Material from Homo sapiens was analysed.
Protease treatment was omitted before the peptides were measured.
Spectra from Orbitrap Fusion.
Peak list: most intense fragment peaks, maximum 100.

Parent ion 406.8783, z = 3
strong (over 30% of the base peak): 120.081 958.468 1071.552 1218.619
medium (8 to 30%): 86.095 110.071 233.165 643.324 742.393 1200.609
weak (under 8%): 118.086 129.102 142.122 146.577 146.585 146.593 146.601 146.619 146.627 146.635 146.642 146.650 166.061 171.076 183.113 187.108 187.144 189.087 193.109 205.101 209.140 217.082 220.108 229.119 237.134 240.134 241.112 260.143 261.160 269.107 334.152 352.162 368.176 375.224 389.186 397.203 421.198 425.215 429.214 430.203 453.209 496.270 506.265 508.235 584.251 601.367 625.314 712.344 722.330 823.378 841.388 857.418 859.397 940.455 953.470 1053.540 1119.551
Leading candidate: FLTDVHMKEV (confident, 99%)
Modified residues: none; Calculated mass: 1217.6114 Da; Precursor error: +1.3 ppm; Matched intensity: 83%; Cleavages seen: 8 of 9; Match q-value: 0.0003; Observed mass: 1217.613 Da
Fragment annotation: y1+ 118.086, y3+ 375.224, y4+ 506.265, y5+ 643.324, y6+ 742.393, y7+ 857.418, y7++ 429.214, y8+ 958.468, y9+ 1071.552, b2+ 261.160, y2-H2O+ 229.119, y5-H2O+ 625.314, y8-H2O+ 940.455, y9-H2O+ 1053.540, a2+ 233.165, precursor+ 1218.619, internal TD-CO 189.087, internal VH-CO 209.140, internal TD 217.082, internal VH 237.134, internal HM-CO 241.112, internal MK 260.143, internal HM 269.107, internal DVH 352.162, internal VHM 368.176, internal MKE 389.186, internal HMK 397.203, internal TDVH 453.209, internal VHMK 496.270, imm(L/I) 86.095, imm(H) 110.071, imm(F) 120.081